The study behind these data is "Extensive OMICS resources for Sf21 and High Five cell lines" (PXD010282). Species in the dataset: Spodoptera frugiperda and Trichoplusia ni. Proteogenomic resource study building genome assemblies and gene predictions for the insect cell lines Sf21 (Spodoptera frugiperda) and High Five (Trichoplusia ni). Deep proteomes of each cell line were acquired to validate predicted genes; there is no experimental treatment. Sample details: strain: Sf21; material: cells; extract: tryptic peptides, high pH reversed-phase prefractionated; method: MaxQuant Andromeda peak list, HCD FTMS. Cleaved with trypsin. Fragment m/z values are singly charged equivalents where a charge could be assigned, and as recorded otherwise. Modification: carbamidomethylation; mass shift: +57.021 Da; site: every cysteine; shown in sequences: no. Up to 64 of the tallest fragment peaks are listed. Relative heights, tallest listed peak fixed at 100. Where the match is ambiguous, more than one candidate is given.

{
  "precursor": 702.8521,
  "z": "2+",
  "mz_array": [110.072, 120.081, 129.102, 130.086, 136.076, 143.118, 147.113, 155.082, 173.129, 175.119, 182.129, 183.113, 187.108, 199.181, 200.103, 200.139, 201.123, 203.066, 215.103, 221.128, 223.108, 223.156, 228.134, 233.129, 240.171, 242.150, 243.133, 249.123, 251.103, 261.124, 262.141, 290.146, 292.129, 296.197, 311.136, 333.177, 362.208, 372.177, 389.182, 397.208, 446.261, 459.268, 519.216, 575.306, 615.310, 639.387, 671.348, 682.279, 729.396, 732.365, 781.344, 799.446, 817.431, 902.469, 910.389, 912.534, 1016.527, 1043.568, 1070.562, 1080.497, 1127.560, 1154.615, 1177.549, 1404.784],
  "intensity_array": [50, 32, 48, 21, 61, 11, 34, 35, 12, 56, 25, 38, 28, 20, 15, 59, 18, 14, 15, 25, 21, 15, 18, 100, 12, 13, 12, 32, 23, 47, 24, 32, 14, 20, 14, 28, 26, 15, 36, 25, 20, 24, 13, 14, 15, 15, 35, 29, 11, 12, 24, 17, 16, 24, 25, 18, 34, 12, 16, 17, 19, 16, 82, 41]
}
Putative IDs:
1. PYQAQLEEIADK 99%
Modified residues: none; Formula: C62H97N15O22; Calculated mass: 1403.6933 Da; Error: -2.6 ppm; Intensity explained: 31%; Cleavages seen: 8 of 11; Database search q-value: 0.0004; Measured neutral mass: 1403.690 Da; Residues the ladder does not order: P1-Y2, A4-Q5, L6-E7
Fragment ions: 147.113 y1; 262.141 y2; 333.177 y3; 446.261 y4; 575.306 y5; 817.431 y7; 1016.527 y9; 261.124 b2; 389.182 b3; 129.102 y1-18; 130.086 y1-17; 1127.560 y10-17; 233.129 a2; 372.177 int. LEE; 136.076 immonium Y